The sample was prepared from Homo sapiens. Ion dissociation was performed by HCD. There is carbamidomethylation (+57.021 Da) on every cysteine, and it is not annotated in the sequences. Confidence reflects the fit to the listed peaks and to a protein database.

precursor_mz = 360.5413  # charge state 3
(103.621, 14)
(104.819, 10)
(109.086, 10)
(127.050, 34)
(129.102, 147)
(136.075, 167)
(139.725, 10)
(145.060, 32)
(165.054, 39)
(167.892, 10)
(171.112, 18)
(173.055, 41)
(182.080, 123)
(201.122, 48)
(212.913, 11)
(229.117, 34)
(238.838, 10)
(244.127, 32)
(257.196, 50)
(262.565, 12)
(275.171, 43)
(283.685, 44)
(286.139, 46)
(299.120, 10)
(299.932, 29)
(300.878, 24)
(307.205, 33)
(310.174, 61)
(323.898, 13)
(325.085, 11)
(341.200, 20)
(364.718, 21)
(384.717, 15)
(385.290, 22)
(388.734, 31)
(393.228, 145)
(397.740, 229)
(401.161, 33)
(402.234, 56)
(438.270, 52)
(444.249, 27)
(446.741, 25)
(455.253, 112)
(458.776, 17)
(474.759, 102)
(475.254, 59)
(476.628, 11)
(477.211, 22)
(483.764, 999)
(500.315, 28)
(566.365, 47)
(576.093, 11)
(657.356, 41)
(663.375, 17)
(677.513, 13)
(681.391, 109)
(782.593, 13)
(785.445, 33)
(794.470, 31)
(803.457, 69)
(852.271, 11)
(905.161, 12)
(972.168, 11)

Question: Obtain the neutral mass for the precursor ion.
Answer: M = (m/z − 1.00728) × 3 = 1078.602 Da.

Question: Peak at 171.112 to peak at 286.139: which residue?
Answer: The separation is 115.027, consistent with aspartate (D) at residue mass 115.027.

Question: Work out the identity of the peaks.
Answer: y1 = 182.080 | y2 = 310.174 | y3 = 438.270 | y4 = 566.365 | y4²⁺ = 283.685 | y5 = 681.391 | y5²⁺ = 341.200 | y6 = 794.470 | y6²⁺ = 397.740 | y7²⁺ = 455.253 | y8²⁺ = 483.764 | b2 = 171.112 | b3 = 286.139 | y4-NH3²⁺ = 275.171 | y5-H2O = 663.375 | y6-H2O²⁺ = 388.734 | y7-NH3²⁺ = 446.741 | y8-H2O²⁺ = 474.759 | y8-NH3²⁺ = 475.254 | int GD-CO = 145.060 | int GD = 173.055 | int DL-CO = 201.122 | int DL = 229.117 | int DK = 244.127 | int KK = 257.196 | int KKK = 385.290 | int DKKK = 500.315 | Y immonium = 136.075

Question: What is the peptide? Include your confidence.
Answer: IGDLDKKKY - 99%

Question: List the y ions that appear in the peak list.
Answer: y1, y2, y3, y4, y5, y6, y7 and y8.

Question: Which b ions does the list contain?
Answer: b2 and b3.

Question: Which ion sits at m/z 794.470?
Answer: Peak m/z 794.470 -> y6: the last 6 residues (LDKKKY), charge 1+.